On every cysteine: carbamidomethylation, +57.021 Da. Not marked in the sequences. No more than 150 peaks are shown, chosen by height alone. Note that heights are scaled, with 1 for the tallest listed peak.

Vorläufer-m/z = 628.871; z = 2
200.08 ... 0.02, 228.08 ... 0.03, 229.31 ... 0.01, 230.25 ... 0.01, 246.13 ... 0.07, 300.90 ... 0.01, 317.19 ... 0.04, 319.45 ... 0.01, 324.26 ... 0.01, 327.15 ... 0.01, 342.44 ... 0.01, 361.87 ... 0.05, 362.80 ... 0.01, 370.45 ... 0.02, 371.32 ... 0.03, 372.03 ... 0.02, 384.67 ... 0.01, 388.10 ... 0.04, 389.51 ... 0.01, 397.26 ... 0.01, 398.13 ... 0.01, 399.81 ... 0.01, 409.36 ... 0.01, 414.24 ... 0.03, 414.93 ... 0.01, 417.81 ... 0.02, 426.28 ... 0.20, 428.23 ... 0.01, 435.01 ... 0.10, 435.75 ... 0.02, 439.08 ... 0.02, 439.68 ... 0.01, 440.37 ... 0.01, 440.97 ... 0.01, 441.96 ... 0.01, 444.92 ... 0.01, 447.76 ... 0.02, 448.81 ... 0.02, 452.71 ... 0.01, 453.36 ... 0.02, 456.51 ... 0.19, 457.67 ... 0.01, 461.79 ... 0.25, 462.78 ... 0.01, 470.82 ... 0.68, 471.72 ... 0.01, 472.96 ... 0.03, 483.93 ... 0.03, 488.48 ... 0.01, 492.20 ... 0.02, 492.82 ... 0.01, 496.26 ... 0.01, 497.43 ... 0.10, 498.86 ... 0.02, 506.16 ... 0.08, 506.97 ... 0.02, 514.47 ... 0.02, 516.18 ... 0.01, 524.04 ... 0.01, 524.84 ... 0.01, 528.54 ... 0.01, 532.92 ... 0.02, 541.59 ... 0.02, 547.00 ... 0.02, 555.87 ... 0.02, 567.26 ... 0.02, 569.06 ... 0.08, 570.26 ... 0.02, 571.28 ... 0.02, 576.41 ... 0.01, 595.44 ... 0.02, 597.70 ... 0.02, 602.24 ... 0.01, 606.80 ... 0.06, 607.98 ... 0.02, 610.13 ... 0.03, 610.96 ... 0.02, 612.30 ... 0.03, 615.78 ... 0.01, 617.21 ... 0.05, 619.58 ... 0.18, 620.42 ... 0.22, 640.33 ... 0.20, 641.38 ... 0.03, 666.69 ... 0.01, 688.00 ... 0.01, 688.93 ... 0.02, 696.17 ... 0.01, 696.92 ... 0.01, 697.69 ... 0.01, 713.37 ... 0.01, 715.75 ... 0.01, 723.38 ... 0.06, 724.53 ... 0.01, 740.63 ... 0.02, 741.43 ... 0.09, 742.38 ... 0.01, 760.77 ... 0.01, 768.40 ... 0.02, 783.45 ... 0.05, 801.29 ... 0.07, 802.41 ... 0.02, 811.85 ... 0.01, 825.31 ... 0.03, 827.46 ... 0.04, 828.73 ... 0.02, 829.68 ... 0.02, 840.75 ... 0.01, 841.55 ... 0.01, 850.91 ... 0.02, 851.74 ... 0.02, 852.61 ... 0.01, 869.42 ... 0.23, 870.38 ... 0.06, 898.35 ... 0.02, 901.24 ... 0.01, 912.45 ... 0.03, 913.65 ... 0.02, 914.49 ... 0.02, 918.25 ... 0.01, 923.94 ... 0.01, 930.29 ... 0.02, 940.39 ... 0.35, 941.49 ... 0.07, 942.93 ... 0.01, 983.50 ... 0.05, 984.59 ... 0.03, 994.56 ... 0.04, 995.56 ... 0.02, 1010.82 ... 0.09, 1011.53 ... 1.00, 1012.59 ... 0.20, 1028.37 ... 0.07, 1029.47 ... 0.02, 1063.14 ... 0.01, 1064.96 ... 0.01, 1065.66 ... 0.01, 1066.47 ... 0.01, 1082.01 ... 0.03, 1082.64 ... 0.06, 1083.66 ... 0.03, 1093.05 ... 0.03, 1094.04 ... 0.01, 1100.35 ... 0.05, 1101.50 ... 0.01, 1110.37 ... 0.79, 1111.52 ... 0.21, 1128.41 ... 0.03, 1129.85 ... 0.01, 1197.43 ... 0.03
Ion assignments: 246.13 y(2) +VK, 317.19 y(3) +A, 388.10 y(4) +A, 617.21 y(6) +TQ, 801.29 y(8) +LA, 640.33 b(6), 741.43 b(7) +T, 869.42 b(8) +Q, 940.39 b(9) +A, 470.82 b(9)(2+), 1011.53 b(10) +A, 506.16 b(10)(2+), 1110.37 b(11) +V, 228.08 y(2)-H2O, 783.45 y(8)-H2O, 439.08 b(4)-NH3, 723.38 b(7)-H2O, 426.28 b(8)-H2O(2+), 461.79 b(9)-H2O(2+), 994.56 b(10)-NH3, 497.43 b(10)-H2O(2+), 612.30 a(6), 983.50 a(10), 619.58 precursor-H2O(2+), 641.38 b(6) iso1, 724.53 b(7)-H2O iso1, 742.38 b(7) iso1, 802.41 y(8) iso1, 870.38 b(8) iso1, 941.49 b(9) iso1, 995.56 b(10)-NH3 iso1, 1012.59 b(10) iso1, 1111.52 b(11) iso1
Likeliest peptide: RGIELATQAAVK (99%)
Monoisotopic mass: 1255.7248 Da
Share of listed intensity explained: 67%
Protein: Chaperonin GroEL (groEL, A0A2T5I8C0)
Taxon: Trichococcus patagoniensis
Measured neutral mass: 1255.727 Da
Residues whose order the peaks leave open: R1-E4, L5-A6

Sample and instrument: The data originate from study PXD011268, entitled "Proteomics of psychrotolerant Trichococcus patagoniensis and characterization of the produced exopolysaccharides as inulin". Species sampled: Trichococcus patagoniensis. Experimental condition: strain: DSM 18806T; material: cells; treatment: growth at 30 °C; extract: French press lysate, in-gel tryptic digest; fraction: gel slice b. The digest was prepared with trypsin. Which instrument and fragmentation? LTQ Orbitrap and CID. Fragment m/z values are accurate only to about 0.5.